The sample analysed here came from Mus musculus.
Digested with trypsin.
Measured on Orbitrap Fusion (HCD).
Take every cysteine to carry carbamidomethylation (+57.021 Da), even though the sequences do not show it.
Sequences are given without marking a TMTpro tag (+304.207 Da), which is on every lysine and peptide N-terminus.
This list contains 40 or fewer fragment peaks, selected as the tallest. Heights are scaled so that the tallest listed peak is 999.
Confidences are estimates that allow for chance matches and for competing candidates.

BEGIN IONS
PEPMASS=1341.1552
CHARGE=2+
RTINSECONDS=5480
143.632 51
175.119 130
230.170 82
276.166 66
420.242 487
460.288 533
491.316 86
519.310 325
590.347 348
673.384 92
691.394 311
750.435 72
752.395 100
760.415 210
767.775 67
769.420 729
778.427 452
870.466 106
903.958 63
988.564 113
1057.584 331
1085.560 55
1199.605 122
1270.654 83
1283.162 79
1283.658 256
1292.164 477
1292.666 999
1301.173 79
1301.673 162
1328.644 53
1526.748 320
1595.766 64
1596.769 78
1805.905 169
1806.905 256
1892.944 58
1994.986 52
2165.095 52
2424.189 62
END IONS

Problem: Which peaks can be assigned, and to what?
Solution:
* 175.119 = y1
* 276.166 = y2
* 420.242 = b1
* 460.288 = y4
* 491.316 = a2
* 519.310 = b2
* 590.347 = b3
* 673.384 = b4-H2O
* 691.394 = b4
* 750.435 = a5
* 752.395 = y7-NH3
* 760.415 = b5-H2O
* 769.420 = y7
* 778.427 = b5
* 870.466 = y8
* 988.564 = b7
* 1057.584 = b8-H3PO4
* 1085.560 = y10
* 1199.605 = y11
* 1292.164 = precursor-H3PO4^2
* 1292.666 = precursor-H3PO4^2 iso1
* 1328.644 = y12
* 1526.748 = y14
* 1595.766 = y15-H3PO4
* 1596.769 = y15-H3PO4 iso1
* 1805.905 = y17-H3PO4
* 1806.905 = y17-H3PO4 iso1
* 1892.944 = y18-H3PO4

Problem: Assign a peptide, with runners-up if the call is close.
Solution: {"DVATSPIS[+79.9663]PTENNTTPPDALTR": "almost certain"}

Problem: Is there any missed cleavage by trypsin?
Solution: No.

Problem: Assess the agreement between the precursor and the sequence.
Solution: The computed m/z is 1341.1532; the error is therefore +1.5 ppm.

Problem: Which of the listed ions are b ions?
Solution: b1, b2, b3, b4, b5 and b7.

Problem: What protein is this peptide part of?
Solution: Serine/threonine-protein kinase PAK 1 (Pak1, O88643), residues 216 to 237.